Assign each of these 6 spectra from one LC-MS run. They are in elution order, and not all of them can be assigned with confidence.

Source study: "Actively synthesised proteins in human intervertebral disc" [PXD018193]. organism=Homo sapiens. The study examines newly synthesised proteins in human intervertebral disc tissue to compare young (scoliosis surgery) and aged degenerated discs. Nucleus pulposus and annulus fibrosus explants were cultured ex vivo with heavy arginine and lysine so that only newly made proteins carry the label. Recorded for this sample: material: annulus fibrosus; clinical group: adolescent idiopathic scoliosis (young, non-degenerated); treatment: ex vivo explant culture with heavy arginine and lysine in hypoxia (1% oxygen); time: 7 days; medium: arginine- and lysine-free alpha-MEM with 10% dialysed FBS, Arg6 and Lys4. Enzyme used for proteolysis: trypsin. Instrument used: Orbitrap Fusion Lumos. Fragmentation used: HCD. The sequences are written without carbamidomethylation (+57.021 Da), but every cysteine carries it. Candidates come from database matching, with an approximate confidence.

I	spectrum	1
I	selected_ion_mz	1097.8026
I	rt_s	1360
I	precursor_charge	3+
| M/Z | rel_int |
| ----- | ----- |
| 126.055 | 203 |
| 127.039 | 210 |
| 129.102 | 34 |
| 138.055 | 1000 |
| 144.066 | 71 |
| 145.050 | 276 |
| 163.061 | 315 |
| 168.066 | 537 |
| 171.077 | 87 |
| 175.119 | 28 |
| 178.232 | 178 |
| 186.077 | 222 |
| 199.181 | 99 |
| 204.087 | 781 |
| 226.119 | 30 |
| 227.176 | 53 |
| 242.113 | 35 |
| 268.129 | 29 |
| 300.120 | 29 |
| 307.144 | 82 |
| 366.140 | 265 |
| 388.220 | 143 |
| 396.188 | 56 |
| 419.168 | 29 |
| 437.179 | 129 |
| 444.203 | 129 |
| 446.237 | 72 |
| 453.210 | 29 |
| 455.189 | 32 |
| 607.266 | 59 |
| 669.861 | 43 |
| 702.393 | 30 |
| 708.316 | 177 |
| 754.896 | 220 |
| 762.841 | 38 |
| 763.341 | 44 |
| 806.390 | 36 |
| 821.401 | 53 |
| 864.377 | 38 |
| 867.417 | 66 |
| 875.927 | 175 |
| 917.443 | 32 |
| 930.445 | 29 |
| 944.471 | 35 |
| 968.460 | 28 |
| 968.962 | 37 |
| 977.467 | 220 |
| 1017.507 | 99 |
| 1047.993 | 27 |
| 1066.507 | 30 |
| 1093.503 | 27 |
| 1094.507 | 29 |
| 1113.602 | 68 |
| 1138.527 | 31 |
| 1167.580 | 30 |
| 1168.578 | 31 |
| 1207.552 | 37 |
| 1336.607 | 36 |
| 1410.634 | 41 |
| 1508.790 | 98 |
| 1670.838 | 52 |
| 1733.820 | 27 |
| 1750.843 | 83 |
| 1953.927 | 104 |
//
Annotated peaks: y2 = 307.144, y3 = 444.203, y4 = 607.266, y5 = 708.316, y6 = 821.401, y10 = 1207.552, y11 = 1336.607, y13^2 = 762.841, b2 = 227.176, b9 = 930.445, y1-H2O = 129.102, a2 = 199.181, HexNAc fragment = 138.055, HexNAc fragment = 144.066, HexNAc-2H2O = 168.066, HexNAc-H2O = 186.077, HexNAc = 204.087, HexHexNAc = 366.140, Y0^2 = 875.927, Y1^2 = 977.467, Y0 = 1750.843, Y1 = 1953.927, y13^2+i = 763.341
Possible identities:
- LLSTEGSQN(HexNAc2Hex7)ITYHCK - 0.90
Theoretical neutral mass: 3290.3641 Da
Measured neutral mass: 3290.386 Da

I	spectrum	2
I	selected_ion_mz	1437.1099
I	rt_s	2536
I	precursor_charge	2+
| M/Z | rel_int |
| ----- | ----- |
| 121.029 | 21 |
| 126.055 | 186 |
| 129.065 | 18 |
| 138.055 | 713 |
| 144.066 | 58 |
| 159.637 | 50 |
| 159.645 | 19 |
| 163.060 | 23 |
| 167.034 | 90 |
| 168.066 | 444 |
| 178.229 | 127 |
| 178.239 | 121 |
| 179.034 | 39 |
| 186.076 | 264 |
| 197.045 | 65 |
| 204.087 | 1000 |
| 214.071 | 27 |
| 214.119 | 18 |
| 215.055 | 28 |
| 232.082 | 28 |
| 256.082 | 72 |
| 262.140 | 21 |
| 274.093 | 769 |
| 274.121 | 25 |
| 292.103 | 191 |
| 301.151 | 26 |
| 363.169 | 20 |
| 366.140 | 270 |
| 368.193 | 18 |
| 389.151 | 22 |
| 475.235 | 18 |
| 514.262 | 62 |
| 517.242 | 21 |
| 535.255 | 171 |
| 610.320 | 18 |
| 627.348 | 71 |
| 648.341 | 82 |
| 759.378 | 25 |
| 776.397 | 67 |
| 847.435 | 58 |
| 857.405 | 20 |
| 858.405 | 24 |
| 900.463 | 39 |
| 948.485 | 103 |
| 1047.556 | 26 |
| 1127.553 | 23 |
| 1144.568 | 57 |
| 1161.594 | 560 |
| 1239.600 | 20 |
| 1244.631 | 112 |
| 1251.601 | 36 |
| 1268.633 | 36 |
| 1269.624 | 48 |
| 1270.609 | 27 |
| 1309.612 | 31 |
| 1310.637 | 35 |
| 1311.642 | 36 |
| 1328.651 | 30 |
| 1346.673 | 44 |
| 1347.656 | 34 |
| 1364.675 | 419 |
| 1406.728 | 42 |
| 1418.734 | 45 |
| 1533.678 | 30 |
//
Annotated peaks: y2 = 262.140, y4 = 535.255, y5 = 648.341, y6 = 776.397, y7 = 847.435, y8 = 948.485, y9 = 1047.556, b2 = 214.119, b5 = 514.262, b6 = 627.348, b8 = 900.463, y4-H2O = 517.242, y6-NH3 = 759.378, b4-H2O = 368.193, b6-NH3 = 610.320, HexNAc fragment = 138.055, HexNAc fragment = 144.066, HexNAc-2H2O = 168.066, HexNAc-H2O = 186.076, HexNAc = 204.087, NeuAc-H2O = 274.093, NeuAc = 292.103, HexHexNAc = 366.140, Y0 = 1161.594, Y1 = 1364.675, internal-IC = 274.121, internal-TAQ = 301.151, internal-CID = 389.151
Possible identities:
- N(HexNAc3Hex5NeuAc1)VTAQICIDK as its M+1 isotope - 0.90
Theoretical neutral mass: 2871.1836 Da
Measured neutral mass: 2872.205 Da (M+1 peak)

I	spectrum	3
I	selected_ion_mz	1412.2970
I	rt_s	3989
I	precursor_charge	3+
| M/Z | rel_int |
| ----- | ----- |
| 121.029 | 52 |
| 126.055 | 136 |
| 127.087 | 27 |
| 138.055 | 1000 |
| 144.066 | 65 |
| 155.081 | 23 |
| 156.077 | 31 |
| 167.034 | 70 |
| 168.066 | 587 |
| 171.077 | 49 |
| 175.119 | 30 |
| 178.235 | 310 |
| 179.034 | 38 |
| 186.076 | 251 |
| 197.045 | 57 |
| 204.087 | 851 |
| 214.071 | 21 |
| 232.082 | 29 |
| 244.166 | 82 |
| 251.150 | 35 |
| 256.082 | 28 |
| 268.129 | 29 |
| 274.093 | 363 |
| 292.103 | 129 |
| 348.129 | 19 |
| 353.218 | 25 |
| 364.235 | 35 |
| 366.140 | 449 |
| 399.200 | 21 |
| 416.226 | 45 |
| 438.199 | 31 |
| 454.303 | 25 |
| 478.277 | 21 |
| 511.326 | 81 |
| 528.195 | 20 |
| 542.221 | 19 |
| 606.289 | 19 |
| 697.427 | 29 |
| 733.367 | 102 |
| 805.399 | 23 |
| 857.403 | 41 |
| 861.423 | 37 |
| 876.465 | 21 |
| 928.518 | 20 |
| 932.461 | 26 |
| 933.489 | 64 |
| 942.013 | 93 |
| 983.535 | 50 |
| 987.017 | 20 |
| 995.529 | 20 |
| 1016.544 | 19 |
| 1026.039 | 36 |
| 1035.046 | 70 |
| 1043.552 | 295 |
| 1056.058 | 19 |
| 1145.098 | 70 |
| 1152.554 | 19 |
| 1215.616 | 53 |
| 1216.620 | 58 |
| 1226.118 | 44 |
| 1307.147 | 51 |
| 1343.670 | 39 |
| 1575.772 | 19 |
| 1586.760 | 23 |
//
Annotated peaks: y2 = 244.166, y4 = 454.303, y5 = 511.326, y7 = 697.427, b2 = 251.150, b3 = 364.235, b4 = 478.277, y16-H2O^2 = 876.465, HexNAc fragment = 138.055, HexNAc fragment = 144.066, HexNAc-2H2O = 168.066, HexNAc-H2O = 186.076, HexNAc = 204.087, NeuAc-H2O = 274.093, NeuAc = 292.103, HexHexNAc = 366.140, Hex2HexNAc = 528.195, Y0^2 = 942.013, Y1^2 = 1043.552, Y2^2 = 1145.098, Y3^2 = 1226.118, Y4^2 = 1307.147, internal-GP-CO = 127.087, internal-GP = 155.081
Possible identities:
- LHINHNNLTESVGPLPK, glycosylated (about 2352 Da of glycan, composition uncertain) - 0.90
Measured neutral mass: 4233.869 Da

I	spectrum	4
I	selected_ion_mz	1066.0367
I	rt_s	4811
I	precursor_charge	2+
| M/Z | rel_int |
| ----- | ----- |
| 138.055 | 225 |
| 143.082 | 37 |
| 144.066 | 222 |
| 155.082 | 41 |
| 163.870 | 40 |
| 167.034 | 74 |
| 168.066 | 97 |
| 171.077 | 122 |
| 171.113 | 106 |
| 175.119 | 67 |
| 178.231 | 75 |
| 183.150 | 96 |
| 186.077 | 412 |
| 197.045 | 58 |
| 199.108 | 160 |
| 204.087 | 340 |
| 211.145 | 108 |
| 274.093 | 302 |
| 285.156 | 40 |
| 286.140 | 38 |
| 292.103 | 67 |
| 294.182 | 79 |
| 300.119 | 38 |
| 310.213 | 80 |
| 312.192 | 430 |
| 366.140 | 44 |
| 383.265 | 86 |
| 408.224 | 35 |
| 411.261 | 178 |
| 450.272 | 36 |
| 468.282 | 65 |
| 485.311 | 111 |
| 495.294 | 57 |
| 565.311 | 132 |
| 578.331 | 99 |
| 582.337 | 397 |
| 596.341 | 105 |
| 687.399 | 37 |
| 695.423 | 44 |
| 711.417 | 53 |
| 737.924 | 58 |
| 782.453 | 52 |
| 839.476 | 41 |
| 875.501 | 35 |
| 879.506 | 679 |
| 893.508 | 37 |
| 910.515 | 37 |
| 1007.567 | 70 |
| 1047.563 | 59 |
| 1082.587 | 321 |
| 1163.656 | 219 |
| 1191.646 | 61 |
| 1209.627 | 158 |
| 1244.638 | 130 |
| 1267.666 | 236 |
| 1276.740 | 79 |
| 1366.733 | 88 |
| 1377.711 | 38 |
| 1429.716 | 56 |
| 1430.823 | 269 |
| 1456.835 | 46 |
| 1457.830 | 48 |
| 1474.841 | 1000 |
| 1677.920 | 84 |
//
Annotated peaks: y1 = 175.119, y6 = 582.337, y7 = 695.423, y8 = 782.453, y9 = 879.506, y10 = 1007.567, y12 = 1163.656, y13 = 1276.740, y14^2 = 687.399, b2 = 199.108, b3 = 312.192, b4 = 411.261, b5 = 468.282, b6 = 596.341, b9 = 893.508, y6-NH3 = 565.311, b3-H2O = 294.182, b5-H2O = 450.272, b6-H2O = 578.331, b9-H2O = 875.501, a2 = 171.113, a4 = 383.265, HexNAc fragment = 138.055, HexNAc fragment = 144.066, HexNAc-2H2O = 168.066, HexNAc-H2O = 186.077, HexNAc = 204.087, NeuAc-H2O = 274.093, NeuAc = 292.103, HexHexNAc = 366.140, Y0^2 = 737.924, Y0 = 1474.841, Y1 = 1677.920, internal-PG = 155.082, internal-PI-CO = 183.150, internal-PI = 211.145, internal-VGQ = 285.156, internal-PIV = 310.213, internal-PGGPV = 408.224, internal-PIVGQ = 495.294
Possible identities:
- TPIVGQPSIPGGPVR with O-linked sugar of composition HexNAc1Hex1NeuAc1 (+656.228 Da); the site is not settled - 0.90
Measured neutral mass: 2130.059 Da

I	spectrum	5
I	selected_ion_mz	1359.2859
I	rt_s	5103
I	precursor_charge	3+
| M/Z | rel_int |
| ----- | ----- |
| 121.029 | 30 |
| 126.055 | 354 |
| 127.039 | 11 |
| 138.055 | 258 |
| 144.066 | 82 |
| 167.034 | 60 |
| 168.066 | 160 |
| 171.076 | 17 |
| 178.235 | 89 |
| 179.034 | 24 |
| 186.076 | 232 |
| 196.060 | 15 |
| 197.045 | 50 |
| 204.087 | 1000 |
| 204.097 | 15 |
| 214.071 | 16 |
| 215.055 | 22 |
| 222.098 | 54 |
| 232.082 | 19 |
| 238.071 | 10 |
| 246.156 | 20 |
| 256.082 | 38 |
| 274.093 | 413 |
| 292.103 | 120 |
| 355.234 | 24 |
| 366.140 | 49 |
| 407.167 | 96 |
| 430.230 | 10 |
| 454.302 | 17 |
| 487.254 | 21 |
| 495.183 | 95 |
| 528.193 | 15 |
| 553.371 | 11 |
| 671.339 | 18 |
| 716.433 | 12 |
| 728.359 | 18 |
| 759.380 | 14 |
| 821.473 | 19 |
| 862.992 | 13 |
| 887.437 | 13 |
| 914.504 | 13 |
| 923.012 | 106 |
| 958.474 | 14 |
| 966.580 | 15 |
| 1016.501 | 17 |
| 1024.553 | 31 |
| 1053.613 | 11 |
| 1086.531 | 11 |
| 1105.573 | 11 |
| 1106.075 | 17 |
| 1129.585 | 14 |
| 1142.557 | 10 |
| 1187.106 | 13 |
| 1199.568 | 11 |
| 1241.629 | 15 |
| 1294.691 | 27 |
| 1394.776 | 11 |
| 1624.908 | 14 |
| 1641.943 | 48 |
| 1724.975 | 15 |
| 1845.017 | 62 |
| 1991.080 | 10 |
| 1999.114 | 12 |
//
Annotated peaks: b3 = 355.234, b4 = 454.302, b5 = 553.371, b6 = 716.433, b8 = 966.580, b9 = 1053.613, b12 = 1394.776, HexNAc fragment = 138.055, HexNAc fragment = 144.066, HexNAc-2H2O = 168.066, HexNAc-H2O = 186.076, HexNAc = 204.087, NeuAc-H2O = 274.093, NeuAc = 292.103, HexHexNAc = 366.140, Hex2HexNAc = 528.193, Y0^2 = 821.473, Y1^2 = 923.012, Y2^2 = 1024.553, Y3^2 = 1105.573, Y0 = 1641.943, Y1 = 1845.017, Y1+Fuc = 1991.080, Y3^2+i = 1106.075
Possible identities:
- LLQVVYLHSNNITK with an N-glycan of about 2434 Da, composition not settled - 0.90
Measured neutral mass: 4074.836 Da

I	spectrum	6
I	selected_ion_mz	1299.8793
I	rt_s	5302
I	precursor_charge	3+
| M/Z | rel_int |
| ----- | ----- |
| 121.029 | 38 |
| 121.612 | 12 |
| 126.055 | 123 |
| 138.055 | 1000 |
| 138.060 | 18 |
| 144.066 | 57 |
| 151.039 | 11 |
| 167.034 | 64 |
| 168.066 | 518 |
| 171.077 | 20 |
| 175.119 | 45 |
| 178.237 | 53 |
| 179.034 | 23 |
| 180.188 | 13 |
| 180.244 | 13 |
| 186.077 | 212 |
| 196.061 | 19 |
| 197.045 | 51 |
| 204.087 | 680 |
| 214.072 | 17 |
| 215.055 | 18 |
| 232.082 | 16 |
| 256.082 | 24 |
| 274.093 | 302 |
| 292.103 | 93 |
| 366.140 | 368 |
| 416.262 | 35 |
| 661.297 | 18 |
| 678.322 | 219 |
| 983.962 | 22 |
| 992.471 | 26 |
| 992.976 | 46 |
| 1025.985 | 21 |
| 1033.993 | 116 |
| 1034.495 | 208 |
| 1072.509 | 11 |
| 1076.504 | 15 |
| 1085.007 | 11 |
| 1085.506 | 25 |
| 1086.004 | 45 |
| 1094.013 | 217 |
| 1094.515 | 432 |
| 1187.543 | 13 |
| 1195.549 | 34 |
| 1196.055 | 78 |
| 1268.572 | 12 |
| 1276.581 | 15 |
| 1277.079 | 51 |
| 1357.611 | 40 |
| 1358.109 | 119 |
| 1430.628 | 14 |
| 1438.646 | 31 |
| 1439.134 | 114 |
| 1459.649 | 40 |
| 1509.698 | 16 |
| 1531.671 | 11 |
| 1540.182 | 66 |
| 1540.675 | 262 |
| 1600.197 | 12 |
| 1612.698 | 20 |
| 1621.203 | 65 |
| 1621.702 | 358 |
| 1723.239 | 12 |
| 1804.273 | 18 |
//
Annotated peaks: no assignments
Possible identities: unidentified
Measured neutral mass: 3896.616 Da